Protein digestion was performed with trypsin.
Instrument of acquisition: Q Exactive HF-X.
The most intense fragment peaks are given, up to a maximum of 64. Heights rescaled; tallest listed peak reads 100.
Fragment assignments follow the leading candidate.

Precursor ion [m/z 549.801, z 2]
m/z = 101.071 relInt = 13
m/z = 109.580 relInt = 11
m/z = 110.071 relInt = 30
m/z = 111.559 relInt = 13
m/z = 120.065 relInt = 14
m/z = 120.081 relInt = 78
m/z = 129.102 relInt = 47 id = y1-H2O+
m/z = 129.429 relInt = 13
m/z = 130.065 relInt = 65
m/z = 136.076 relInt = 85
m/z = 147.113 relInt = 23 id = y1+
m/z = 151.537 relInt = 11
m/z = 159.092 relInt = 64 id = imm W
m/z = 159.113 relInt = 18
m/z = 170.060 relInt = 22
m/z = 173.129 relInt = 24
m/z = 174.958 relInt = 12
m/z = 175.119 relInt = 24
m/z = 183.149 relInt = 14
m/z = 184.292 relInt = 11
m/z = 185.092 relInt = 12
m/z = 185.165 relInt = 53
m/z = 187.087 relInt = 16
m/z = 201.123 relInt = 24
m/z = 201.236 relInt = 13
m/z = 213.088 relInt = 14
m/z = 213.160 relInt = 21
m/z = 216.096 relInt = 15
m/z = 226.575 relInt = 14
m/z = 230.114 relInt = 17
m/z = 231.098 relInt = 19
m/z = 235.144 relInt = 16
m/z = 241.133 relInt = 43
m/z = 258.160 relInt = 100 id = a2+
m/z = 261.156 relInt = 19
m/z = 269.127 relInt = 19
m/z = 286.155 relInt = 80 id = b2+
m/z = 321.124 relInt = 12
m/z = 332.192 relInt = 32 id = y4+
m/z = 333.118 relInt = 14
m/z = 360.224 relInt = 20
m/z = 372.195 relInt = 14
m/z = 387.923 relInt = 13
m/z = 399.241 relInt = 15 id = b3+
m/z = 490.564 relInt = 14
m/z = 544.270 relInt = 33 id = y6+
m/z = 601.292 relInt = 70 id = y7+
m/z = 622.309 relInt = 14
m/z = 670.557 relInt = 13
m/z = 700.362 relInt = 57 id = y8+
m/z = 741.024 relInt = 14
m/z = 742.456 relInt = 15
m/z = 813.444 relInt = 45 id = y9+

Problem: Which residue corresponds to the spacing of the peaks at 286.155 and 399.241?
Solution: The separation is 113.086, consistent with leucine or isoleucine (L/I) at residue mass 113.084.

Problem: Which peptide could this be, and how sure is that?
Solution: WVIVGPN(deam)GAGK
Assignment confidence: 95%
Runners-up: none in contention

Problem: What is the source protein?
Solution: Probable conserved ATP-binding protein ABC transporter (Rv3041c, I6YF11, Mycobacterium tuberculosis), residues 50 to 60.

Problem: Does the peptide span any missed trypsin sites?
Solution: It has none.

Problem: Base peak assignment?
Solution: That peak, m/z 258.160, is a2+: the first 2 residues (WV), charge 1+, minus CO.